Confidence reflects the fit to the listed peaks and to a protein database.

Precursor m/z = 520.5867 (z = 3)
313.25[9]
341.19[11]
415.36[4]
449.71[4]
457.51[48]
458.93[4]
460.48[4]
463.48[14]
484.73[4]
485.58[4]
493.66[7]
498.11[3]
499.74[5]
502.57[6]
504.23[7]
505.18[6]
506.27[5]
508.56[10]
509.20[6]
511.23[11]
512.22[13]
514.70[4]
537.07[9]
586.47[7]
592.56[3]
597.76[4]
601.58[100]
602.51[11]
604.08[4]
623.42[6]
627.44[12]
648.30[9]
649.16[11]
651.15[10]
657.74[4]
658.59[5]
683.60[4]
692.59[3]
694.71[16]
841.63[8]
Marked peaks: 623.42: y4, 458.93: y7^2+ +PPV, 537.07: y8^2+ +R, 601.58: y9^2+ +E, 651.15: y10^2+ +V, 694.71: y11^2+ +S, 463.48: y11^3+, 457.51: y11-18^3+, 341.19: b4-18
Call: GDSVERPPVWMMR (prob. 99%)
Modifications: none | Chemical formula: C67H106N20O19S2 | Monoisotopic mass: 1558.7385 Da | Share of listed intensity explained: 52% | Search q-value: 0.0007 | Neutral mass: 1558.738 Da | Order not shown by the fragments: G1-D2, P7-V9, W10-R13

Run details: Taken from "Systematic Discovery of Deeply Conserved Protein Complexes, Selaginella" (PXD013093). Origin (species): Selaginella moellendorffii. The digesting enzyme was trypsin. The data come from Orbitrap Fusion Lumos. Expect fragment mass errors of up to 0.5 m/z.